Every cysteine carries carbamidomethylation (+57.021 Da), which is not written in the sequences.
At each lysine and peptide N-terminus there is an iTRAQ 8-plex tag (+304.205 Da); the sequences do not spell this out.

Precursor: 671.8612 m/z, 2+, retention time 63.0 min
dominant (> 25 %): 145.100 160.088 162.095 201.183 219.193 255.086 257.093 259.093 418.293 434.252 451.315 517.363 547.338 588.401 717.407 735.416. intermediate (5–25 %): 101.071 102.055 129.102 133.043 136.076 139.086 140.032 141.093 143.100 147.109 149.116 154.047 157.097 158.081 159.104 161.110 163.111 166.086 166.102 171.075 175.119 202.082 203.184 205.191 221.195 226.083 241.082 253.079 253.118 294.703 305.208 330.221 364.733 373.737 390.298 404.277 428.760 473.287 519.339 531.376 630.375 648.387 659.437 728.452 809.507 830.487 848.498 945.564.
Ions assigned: 434.25 b1 | 547.34 b2 | 735.42 b4 | 717.41 b4-H2O | 101.07 immonium Q | 166.09 y1 | 253.12 y2 | 648.39 b3 | 630.38 b3-H2O | 830.49 b5-H2O | 102.06 immonium E | 848.50 b5 | 519.34 a2
ID: EITSLQNSF (99%)
Chemical formula: C52[13C]7H95N14[15N]O20
Monoisotopic mass: 1341.7083 Da
Precursor mass error: -0.3 ppm
Intensity explained: 19%
Species: Homo sapiens
Cleavage: one end was not made by the enzyme
Residues whose order the peaks leave open: Q6-N7

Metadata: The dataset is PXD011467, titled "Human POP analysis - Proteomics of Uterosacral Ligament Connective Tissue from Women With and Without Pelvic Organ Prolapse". This one is from Homo sapiens. Sample details: material: uterosacral ligament connective tissue. The proteins underwent trypsin digestion. The spectra were recorded on Q Exactive.